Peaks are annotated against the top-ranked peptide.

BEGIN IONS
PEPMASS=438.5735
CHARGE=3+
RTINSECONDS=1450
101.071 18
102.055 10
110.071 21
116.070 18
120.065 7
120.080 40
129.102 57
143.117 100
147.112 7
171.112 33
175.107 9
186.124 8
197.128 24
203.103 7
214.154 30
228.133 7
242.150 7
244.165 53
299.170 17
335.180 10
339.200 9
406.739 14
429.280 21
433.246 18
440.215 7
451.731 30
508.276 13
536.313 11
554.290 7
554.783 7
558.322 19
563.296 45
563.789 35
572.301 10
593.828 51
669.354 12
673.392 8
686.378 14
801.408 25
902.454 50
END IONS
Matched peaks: 143.117 [a2], 129.102 [y1-H2O], 244.165 [y2], 902.454 [y8], 563.296 [y10-H2O²⁺], 563.789 [y10-NH3²⁺], 171.112 [b2], 214.154 [int QI-CO], 451.731 [y8²⁺], 801.408 [y7], 429.280 [y4], 558.322 [y5], 101.071 [Q immonium], 299.170 [b3], 686.378 [y6], 508.276 [y9²⁺], 669.354 [y6-NH3], 102.055 [E immonium], 572.301 [y10²⁺], 335.180 [y6-NH3²⁺], 186.124 [int GK], 228.133 [int VQ], 147.112 [y1], 242.150 [int QI]
Shortlist:
1. AVQITDQEGKPK [confident, 99%]
Modified residues: none
Mass error: -0.0 ppm
Protein match: Filamin-B (FLNB, O75369)
Location: 1553-1564
Species: Homo sapiens
Observed mass: 1312.699 Da

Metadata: organism=Homo sapiens. Note that fragmentation was by HCD.